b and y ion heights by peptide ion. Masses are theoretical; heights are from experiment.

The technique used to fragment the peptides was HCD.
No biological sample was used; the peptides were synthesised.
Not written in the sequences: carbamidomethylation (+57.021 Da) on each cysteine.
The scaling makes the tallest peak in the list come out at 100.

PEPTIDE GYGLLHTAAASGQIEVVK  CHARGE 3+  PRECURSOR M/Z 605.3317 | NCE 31
147.113	36	y1
221.092	44	b2
246.181	38	y2
278.114	31	b3
345.250	29	y3
358.221	6	y6^2
391.198	5	b4
407.216	4	b8^2
430.248	6	y8^2
442.735	5	b9^2
474.292	52	y4
504.282	11	b5
521.769	4	b11^2
550.280	3	b12^2
587.376	71	y5
614.309	16	b13^2
641.341	10	b6
655.857	35	y13^2
712.399	11	y14^2
715.435	28	y6
742.388	7	b7
768.941	3	y15^2
772.456	89	y7
797.452	100	y16^2
813.425	23	b8
859.488	92	y8
884.462	54	b9
930.525	46	y9
955.500	41	b10
1001.563	34	y10
1042.532	5	b11
1072.600	30	y11
1099.553	5	b12
1173.647	39	y12
1227.612	7	b13
1310.706	4	y13

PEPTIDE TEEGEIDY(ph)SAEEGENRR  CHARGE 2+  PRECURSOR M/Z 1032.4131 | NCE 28
175.119	27	y1
231.098	23	b2
360.140	7	b3
417.162	7	b4
445.263	35	y3
524.244	5	y9^2
546.204	22	b5
631.327	61	y5
645.759	76	y10^2
659.288	11	b6
703.273	19	y11^2
759.815	48	y12^2
774.315	30	b7
824.336	6	y13^2
852.847	100	y14^2
889.412	7	y7
917.368	53	y15^2
960.449	7	y8
1017.345	6	b8
1047.481	20	y9
1290.511	55	y10
1405.538	28	y11
1518.622	13	y12

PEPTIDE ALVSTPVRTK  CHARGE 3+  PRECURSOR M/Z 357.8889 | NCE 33
147.113	6	y1
185.128	17	b2
248.160	1	y2
300.695	47	y5^2
351.219	5	y6^2
394.735	1	y7^2
404.262	9	y3
503.330	22	y4
600.383	100	y5
701.430	21	y6
788.462	44	y7
887.531	1	y8

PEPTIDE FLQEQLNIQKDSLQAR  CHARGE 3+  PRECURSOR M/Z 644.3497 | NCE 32
175.119	14	y1
246.156	13	y2
261.160	49	b2
374.215	20	y3
389.218	16	b3
409.230	14	y7^2
473.259	8	y8^2
487.299	12	y4
518.261	5	b4
529.801	14	y9^2
574.331	55	y5
586.823	45	y10^2
643.365	47	y11^2
646.320	4	b5
689.358	66	y6
707.394	39	y12^2
759.404	3	b6
771.915	91	y13^2
817.453	46	y7
835.945	100	y14^2
873.446	3	b7
892.487	20	y15^2
945.511	55	y8
1058.595	20	y9
1172.638	29	y10
1285.722	14	y11
1413.781	4	y12